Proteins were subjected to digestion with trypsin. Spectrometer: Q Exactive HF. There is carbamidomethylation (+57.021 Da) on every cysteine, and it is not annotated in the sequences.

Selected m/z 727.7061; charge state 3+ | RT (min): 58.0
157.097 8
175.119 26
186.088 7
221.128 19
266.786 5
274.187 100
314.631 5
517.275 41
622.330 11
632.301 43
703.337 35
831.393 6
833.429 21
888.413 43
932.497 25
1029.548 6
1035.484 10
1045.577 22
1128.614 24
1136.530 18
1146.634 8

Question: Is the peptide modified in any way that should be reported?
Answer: No.

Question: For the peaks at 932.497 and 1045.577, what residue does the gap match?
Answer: The gap is 113.080, which matches leucine or isoleucine (L/I), residue mass 113.084.

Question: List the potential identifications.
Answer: VGAGLSHPNVLTFGQADGADVR
Reliability: very strong, 99%

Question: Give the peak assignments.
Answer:
157.097 b2+
175.119 y1+
186.088 internal GQ
274.187 y2+
517.275 y5+
622.330 b7+
632.301 y6+
703.337 y7+
831.393 y8+
833.429 b9+
888.413 y9+
932.497 b10+
1035.484 y10+
1045.577 b11+
1128.614 b12-H2O+
1136.530 y11+
1146.634 b12+

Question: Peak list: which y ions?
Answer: y1, y2, y5, y6, y7, y8, y9, y10 and y11.

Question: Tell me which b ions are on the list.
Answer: b2, b7, b9, b10, b11 and b12.